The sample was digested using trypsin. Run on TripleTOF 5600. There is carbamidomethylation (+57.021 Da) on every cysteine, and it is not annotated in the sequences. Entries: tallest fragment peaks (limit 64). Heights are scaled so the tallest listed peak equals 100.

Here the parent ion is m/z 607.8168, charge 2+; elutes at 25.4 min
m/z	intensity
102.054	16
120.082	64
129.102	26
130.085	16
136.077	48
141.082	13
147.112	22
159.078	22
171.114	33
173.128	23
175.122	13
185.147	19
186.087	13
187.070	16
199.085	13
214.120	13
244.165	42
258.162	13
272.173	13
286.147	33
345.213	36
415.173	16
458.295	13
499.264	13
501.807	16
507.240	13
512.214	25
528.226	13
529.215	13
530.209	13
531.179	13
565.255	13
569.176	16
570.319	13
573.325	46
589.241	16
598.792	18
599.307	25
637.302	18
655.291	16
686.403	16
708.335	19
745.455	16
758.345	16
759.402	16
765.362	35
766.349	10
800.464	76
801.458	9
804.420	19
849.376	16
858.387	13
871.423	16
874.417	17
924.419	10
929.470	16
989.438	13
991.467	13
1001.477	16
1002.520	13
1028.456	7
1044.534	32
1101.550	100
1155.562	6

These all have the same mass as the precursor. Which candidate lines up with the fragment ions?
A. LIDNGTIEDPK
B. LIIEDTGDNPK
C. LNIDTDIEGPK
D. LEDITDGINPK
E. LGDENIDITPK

Choose E, LGDENIDITPK.

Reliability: 0.99
Peak assignments: 102.054 immonium E, 129.102 y1-H2O, 130.085 y1-NH3, 147.112 y1, 171.114 b2, 244.165 y2, 345.213 y3, 458.295 y4, 529.215 b5, 573.325 y5, 599.307 parent-NH3++, 686.403 y6, 800.464 y7, 1044.534 y9, 1101.550 y10